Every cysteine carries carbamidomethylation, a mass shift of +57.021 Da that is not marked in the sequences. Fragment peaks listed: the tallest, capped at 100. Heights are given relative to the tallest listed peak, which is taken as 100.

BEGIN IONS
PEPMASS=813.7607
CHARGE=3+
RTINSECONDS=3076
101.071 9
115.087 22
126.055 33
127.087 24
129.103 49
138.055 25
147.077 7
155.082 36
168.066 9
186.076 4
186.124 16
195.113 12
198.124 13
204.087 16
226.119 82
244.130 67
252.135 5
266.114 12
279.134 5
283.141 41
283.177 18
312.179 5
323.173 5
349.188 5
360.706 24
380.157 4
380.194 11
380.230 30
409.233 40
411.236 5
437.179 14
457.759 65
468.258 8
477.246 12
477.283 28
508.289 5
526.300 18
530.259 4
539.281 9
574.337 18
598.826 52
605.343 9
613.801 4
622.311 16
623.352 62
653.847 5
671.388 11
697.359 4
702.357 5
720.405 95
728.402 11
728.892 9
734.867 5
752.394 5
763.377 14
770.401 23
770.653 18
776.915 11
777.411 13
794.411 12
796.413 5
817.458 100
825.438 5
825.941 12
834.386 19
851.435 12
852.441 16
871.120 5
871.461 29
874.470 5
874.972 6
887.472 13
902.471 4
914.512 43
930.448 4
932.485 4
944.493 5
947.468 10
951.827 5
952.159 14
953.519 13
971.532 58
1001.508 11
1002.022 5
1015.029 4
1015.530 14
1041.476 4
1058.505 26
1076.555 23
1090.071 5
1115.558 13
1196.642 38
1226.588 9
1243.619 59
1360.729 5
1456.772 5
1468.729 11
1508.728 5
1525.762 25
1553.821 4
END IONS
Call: GQPKNGGQPPPGQPKGPPPPPGQPK 85%
Elemental formula: C109H171N33O31 | Precursor error: -8.8 ppm | Measured neutral mass: 2438.260 Da | Stretches of unproven order: G1-P3, N5-G12, P14-K15, P21-K25
Fragment assignments: 526.30 is y_5+, 623.35 is y_6+, 312.18 is y_6++, 720.41 is y_7+, 360.71 is y_7++, 817.46 is y_8+, 409.23 is y_8++, 914.51 is y_9+, 457.76 is y_9++, 971.53 is y_10+, 1015.03 is y_21++, 283.14 is b_3+, 411.24 is b_4+, 1115.56 is b_12+, 1243.62 is b_13+, 622.31 is b_13++, 129.10 is y_1-H2O+, 266.11 is b_3-NH3+, 1226.59 is b_13-NH3+, 613.80 is b_13-NH3++, 252.14 is int(PPG), 283.18 is int(PKG), 323.17 is int(QPP), 349.19 is int(PPPG), 380.19 is int(GQPP), 380.23 is int(PKGP), 468.26 is int(QPKN), 477.25 is int(PPPGQ), 477.28 is int(PKGPP), 508.29 is int(PGQPK), 574.34 is int(PKGPPP), 605.34 is int(PPGQPK), 101.07 is imm. Q

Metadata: organism=Homo sapiens. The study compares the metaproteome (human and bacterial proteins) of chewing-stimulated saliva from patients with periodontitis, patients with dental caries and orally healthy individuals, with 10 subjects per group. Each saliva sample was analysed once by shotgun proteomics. Experimental condition: material: stimulated saliva; extract: LysC and trypsin digest; method: nano-LC C18 reversed phase, Q Exactive HF, top12 DDA HCD. Fragmentation used: HCD.